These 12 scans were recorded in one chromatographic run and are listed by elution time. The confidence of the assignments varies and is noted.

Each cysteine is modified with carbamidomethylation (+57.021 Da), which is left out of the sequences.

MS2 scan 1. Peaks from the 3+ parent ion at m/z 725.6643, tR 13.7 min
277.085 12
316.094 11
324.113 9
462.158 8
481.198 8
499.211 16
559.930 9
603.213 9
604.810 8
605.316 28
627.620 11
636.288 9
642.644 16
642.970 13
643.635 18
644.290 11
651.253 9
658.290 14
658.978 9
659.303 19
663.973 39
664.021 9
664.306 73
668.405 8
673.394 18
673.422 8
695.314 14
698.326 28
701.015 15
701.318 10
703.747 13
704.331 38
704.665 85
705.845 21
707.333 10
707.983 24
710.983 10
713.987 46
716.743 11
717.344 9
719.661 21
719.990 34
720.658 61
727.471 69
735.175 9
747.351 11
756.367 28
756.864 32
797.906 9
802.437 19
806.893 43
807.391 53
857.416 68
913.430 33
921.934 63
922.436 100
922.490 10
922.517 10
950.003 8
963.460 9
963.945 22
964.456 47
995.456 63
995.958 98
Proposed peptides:
- GQM(+15.99)ETTTSDYDKEKLQER | 99%
Assignments: b3-NH3+ = 316.094 | b4+ = 462.158 | b5-CH4SO+ = 499.211 | y9++ = 604.810 | y16+++ = 663.973 | y16+++ isotope = 664.306 | y5+ = 673.394 | prec-CH4SO+++ = 704.331 | prec-CH4SO+++ isotope = 704.665 | y11++ = 705.845 | prec-H2O+++ = 719.661 | prec-NH3+++ = 719.990 | y12-H2O++ = 747.351 | y12++ = 756.367 | y12++ isotope = 756.864 | y6+ = 802.437 | y13++ = 806.893 | y13++ isotope = 807.391 | y14++ = 857.416 | y15-NH3++ = 913.430 | y15++ = 921.934 | y15++ isotope = 922.436 | y16++ = 995.456 | y16++ isotope = 995.958

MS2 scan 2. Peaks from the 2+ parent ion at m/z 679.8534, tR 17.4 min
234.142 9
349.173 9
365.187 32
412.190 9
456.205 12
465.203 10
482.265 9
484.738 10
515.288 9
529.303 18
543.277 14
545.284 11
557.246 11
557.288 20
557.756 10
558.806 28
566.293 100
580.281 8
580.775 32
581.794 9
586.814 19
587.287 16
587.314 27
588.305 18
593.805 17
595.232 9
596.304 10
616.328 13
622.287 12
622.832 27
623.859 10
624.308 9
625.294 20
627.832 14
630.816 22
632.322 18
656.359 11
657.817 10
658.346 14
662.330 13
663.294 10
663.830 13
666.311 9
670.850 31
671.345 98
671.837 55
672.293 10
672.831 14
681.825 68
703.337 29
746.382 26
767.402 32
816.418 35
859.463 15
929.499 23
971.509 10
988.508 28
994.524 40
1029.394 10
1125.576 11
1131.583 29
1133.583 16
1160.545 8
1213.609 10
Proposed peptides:
- NLPVRPTTDMSK | 90%
Assignments: y2+ = 234.142 | y3+ = 365.187 | y10-H2O++ = 557.288 | y10++ = 566.293 | y11++ = 622.832 | prec-H2O++ = 670.850 | prec-NH3++ = 671.345 | b9+ = 994.524 | b10+ = 1125.576 | y10+ = 1131.583

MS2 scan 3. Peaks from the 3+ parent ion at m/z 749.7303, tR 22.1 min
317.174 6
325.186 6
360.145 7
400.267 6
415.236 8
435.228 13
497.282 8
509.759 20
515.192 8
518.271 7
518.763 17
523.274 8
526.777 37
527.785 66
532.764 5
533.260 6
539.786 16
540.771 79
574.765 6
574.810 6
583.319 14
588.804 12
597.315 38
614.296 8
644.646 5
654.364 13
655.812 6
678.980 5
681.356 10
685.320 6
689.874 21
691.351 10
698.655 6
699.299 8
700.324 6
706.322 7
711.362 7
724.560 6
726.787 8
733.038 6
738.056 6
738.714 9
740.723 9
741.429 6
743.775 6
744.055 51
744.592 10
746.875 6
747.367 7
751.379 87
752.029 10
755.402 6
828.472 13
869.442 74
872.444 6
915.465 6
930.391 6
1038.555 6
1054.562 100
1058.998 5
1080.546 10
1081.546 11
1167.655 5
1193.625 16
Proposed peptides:
- RPTGELTNPNLPESINNPRK | 90%
Assignments: internal PNL = 325.186 | y3+ = 400.267 | b8++ = 435.228 | y4-NH3+ = 497.282 | y9++ = 527.785 | b10++ = 540.771 | b11-NH3++ = 588.804 | b11++ = 597.315 | b6+ = 654.364 | y12-NH3++ = 681.356 | y12++ = 689.874 | y6+ = 741.429 | prec-NH3+++ = 744.055 | b7+ = 755.402 | y7+ = 828.472 | b8+ = 869.442 | b17-H2O++ = 915.465 | y9+ = 1054.562 | b10+ = 1080.546 | b10+ isotope = 1081.546 | y10+ = 1167.655 | b11+ = 1193.625

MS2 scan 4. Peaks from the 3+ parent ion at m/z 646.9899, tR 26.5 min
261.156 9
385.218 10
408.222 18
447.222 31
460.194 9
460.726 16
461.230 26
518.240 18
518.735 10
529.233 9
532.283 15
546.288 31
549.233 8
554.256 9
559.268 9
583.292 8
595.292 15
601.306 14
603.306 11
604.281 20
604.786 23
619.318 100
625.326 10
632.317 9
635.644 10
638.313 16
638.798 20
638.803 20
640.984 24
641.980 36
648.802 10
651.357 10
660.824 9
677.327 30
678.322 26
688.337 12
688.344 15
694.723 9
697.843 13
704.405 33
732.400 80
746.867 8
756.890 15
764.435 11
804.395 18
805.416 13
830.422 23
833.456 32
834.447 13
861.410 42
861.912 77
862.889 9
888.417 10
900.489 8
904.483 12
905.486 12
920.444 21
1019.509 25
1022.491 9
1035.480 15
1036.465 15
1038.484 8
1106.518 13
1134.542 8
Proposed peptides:
- RVEFSITANDKMVNDAK picked at isotope +1 | 90%
Assignments: b3+ = 385.218 | b7-H2O++ = 408.222 | y4+ = 447.222 | y8++ = 460.726 | y8++ isotope = 461.230 | b4+ = 532.283 | y5+ = 546.288 | b5-H2O+ = 601.306 | b5+ = 619.318 | prec-NH3+++ = 640.984 | y6+ = 677.327 | b12-NH3++ = 688.337 | a6+ = 704.405 | b6+ = 732.400 | y7+ = 805.416 | b7+ = 833.456 | b8+ = 904.483 | b8+ isotope = 905.486 | y8+ = 920.444

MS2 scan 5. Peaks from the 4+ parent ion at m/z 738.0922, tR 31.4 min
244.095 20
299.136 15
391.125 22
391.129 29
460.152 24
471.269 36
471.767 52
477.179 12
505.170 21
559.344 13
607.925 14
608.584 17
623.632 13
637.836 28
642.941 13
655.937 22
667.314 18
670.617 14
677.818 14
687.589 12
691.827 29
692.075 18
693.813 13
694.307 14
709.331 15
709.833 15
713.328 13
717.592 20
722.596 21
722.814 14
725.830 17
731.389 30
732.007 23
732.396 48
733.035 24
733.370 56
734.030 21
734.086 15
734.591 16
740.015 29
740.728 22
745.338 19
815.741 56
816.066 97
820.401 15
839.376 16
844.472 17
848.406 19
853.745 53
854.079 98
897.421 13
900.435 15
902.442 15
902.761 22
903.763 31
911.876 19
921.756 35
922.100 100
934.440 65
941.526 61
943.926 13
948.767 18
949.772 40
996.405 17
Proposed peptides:
- DAGM(+15.99)NPEDVDHINTHGTSTPLGDVAELK | 90%
Assignments: b3+ = 244.095 | b4+ = 391.129 | y9++ = 471.269 | a5+ = 477.179 | b5+ = 505.170 | y5+ = 559.344 | y27++++ = 709.331 | y7+ = 731.389 | y23+++ = 815.741 | y8+ = 844.472 | y24+++ = 853.745 | y24+++ isotope = 854.079 | y25+++ = 902.761 | y26+++ = 921.756 | y9+ = 941.526 | b19-NH3++ = 996.405

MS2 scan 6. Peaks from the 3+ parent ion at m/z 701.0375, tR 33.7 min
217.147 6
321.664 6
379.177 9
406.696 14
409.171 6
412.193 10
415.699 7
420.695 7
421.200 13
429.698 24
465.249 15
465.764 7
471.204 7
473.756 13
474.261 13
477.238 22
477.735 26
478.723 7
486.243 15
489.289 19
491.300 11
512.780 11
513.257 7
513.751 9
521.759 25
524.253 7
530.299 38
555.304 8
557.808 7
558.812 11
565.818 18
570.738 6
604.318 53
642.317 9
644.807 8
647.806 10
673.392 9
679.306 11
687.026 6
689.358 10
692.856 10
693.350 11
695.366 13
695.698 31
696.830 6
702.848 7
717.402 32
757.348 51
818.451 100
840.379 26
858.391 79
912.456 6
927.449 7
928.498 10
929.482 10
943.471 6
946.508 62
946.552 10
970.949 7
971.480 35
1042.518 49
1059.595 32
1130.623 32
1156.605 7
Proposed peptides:
- REELNDTIALQTIDWKR | 99%
Assignments: b5++ = 321.664 | b6++ = 379.177 | b7-H2O++ = 420.695 | b7++ = 429.698 | y7-NH3++ = 465.249 | y7++ = 473.756 | y7++ isotope = 474.261 | b8-H2O++ = 477.238 | b8-NH3++ = 477.735 | b8++ = 486.243 | y3+ = 489.289 | b9++ = 521.759 | y8++ = 530.299 | y9++ = 565.818 | y4+ = 604.318 | b5+ = 642.317 | b12++ = 692.856 | prec-NH3+++ = 695.366 | prec-NH3+++ isotope = 695.698 | y5+ = 717.402 | b6+ = 757.348 | y6+ = 818.451 | b7-H2O+ = 840.379 | b7+ = 858.391 | y7-H2O+ = 928.498 | y7-NH3+ = 929.482 | y7+ = 946.508 | b8+ = 971.480 | b9+ = 1042.518 | y8+ = 1059.595 | y9+ = 1130.623

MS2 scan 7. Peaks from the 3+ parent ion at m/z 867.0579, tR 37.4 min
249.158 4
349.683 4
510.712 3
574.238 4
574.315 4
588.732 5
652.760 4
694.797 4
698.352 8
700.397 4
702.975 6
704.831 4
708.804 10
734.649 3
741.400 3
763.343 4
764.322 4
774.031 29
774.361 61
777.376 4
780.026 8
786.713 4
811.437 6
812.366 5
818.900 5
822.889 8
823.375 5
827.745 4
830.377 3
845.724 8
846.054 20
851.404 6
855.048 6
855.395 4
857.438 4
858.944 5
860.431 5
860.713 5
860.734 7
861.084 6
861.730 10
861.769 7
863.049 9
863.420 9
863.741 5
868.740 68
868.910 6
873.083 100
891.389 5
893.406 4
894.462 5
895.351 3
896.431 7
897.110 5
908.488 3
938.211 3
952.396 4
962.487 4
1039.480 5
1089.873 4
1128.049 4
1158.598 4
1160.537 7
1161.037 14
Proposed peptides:
- MMSGHTTYHEQLENELASFVM(+15.99)K | 60%
Assignments: y6++ = 349.683 | y6+ = 698.352 | b12++ = 708.804 | b13-H2O++ = 764.322 | y13++ = 777.376 | y7+ = 811.437 | y21+++ = 823.375 | prec-CH4SO+++ = 845.724 | prec-CH4SO+++ isotope = 846.054 | y20-NH3++ = 1160.537 | y20-NH3++ isotope = 1161.037

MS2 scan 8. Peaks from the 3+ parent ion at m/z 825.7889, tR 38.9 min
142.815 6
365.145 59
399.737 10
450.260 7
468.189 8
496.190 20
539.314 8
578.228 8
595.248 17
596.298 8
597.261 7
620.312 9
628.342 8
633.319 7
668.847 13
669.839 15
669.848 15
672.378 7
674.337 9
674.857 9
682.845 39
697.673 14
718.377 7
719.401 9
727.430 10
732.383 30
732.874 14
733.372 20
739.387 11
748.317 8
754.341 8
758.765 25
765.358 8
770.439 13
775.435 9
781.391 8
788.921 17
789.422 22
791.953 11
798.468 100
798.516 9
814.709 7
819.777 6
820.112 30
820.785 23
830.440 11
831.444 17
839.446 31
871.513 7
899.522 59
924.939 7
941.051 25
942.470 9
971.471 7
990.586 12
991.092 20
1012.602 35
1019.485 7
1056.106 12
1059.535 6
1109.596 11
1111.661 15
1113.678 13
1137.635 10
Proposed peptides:
- SNYMVGLKEDKVVLTPLEQAIK | 99%
Assignments: b3+ = 365.145 | y7++ = 399.737 | y8++ = 450.260 | a4+ = 468.189 | b4+ = 496.190 | b5-NH3+ = 578.228 | b5+ = 595.248 | b11++ = 633.319 | b12-NH3++ = 674.337 | b12++ = 682.845 | y13++ = 727.430 | b13++ = 732.383 | y20+++ = 758.765 | b7+ = 765.358 | b14++ = 788.921 | b14++ isotope = 789.422 | y14++ = 791.953 | y7+ = 798.468 | prec-H2O+++ = 819.777 | prec-NH3+++ = 820.112 | b15-H2O++ = 830.440 | b15++ = 839.446 | y8+ = 899.522 | y17++ = 941.051 | y18++ = 990.586 | y18++ isotope = 991.092 | y9+ = 1012.602 | y19++ = 1056.106 | y10+ = 1111.661 | y20++ = 1137.635

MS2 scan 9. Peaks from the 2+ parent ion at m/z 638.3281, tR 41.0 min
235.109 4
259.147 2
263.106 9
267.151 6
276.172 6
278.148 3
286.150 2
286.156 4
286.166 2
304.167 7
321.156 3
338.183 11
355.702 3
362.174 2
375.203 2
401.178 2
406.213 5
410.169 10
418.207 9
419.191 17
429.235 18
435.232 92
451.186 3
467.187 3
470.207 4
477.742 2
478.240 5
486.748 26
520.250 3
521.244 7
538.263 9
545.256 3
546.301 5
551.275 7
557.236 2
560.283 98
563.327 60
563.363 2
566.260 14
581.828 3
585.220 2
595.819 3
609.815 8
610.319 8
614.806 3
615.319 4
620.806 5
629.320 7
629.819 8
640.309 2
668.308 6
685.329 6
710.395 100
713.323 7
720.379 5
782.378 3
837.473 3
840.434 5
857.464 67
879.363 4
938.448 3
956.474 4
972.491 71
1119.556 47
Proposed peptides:
- GVFDFFKPYR | 99%
Assignments: a3+ = 276.172 | b3-H2O+ = 286.156 | b3+ = 304.167 | y2-NH3+ = 321.156 | y2+ = 338.183 | y5++ = 355.702 | b4-H2O+ = 401.178 | internal FDF = 410.169 | y3-NH3+ = 418.207 | b4+ = 419.191 | y6++ = 429.235 | y3+ = 435.232 | y7-H2O++ = 477.742 | y7-NH3++ = 478.240 | y7++ = 486.748 | a5+ = 538.263 | y4-NH3+ = 546.301 | b9++ = 551.275 | internal FDFF = 557.236 | y8++ = 560.283 | y4+ = 563.327 | b5+ = 566.260 | y9++ = 609.815 | y9++ isotope = 610.319 | prec-H2O++ = 629.320 | prec-NH3++ = 629.819 | a6+ = 685.329 | y5+ = 710.395 | b6+ = 713.323 | y6-NH3+ = 840.434 | y6+ = 857.464 | y7+ = 972.491 | y8+ = 1119.556

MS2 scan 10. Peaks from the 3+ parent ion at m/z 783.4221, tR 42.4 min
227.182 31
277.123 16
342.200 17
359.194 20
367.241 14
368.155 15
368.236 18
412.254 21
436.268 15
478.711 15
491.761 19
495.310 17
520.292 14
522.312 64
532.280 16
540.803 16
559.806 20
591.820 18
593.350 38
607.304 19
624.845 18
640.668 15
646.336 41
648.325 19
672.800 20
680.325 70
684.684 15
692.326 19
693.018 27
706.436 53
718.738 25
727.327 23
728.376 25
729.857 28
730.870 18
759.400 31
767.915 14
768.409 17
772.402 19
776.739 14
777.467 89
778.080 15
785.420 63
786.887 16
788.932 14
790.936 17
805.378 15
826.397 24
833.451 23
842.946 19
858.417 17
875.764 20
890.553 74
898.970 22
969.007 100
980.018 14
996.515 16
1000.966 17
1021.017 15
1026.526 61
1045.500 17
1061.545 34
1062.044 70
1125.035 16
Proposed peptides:
- IIANPNCSTIQM(+15.99)VLALAPLHR | 90%
Assignments: b4+ = 412.254 | y9++ = 495.310 | y4+ = 522.312 | y5+ = 593.350 | y6+ = 706.436 | y7+ = 777.467 | y8+ = 890.553 | y17++ = 969.007 | y19++ = 1061.545 | y19++ isotope = 1062.044

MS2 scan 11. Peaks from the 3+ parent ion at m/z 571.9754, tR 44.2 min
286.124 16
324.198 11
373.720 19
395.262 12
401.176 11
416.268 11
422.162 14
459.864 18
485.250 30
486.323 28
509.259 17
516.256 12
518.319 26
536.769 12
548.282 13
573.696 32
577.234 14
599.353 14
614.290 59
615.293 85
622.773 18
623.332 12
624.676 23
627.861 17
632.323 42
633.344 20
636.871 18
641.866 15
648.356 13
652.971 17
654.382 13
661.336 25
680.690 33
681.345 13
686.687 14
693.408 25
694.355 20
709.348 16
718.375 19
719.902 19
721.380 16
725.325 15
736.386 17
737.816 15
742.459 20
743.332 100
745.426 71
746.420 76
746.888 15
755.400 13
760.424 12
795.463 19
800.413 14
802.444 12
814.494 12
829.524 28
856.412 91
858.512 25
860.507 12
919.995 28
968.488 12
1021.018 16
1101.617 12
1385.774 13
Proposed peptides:
- INKFELLLEEYFR | 90%
Assignments: y3+ = 485.250 | y4+ = 614.290 | y5-H2O+ = 725.325 | y5+ = 743.332 | b6+ = 745.426 | y6+ = 856.412 | b7+ = 858.512

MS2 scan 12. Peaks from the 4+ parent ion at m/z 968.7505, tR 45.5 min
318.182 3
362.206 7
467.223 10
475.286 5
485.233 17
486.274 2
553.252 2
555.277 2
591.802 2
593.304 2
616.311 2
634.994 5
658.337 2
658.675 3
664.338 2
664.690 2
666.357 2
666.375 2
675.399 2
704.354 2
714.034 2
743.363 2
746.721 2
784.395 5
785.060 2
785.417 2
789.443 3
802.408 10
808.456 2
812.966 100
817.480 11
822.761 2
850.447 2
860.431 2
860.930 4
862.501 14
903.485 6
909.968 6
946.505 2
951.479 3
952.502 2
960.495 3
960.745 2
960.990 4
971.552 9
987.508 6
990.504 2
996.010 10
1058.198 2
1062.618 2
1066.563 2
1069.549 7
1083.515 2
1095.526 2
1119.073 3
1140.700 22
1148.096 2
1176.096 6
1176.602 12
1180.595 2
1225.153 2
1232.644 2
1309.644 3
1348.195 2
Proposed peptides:
- TTTSSILGHILHQSGADVTAFVGGIVENYNSNLIGTGK | 90%
Assignments: internal AFV = 318.182 | y4+ = 362.206 | y5+ = 475.286 | b20+++ = 664.338 | b24+++ = 784.395 | y8+ = 789.443 | b17++ = 860.431 | y9+ = 903.485 | b18++ = 909.968 | b19-H2O++ = 951.479 | b19++ = 960.495 | b19++ isotope = 960.990 | b20-NH3++ = 987.508 | b29+++ = 990.504 | b20++ = 996.010 | y10+ = 1066.563 | b21++ = 1069.549 | b32+++ = 1095.526 | b22++ = 1119.073 | b24++ = 1176.096 | b24++ isotope = 1176.602 | y11+ = 1180.595 | b25++ = 1232.644 | y12+ = 1309.644

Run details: Material from Flavobacterium sp. F52 was analysed. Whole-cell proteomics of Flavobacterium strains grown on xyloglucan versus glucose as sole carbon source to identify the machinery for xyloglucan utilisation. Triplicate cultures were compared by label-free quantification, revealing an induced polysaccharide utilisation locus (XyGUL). Sample details: strain: DSM2064 (UW101); material: whole cells; medium: minimal A medium with glucose. The protease here was trypsin. The mass spectrometer used for acquisition was Orbitrap Fusion.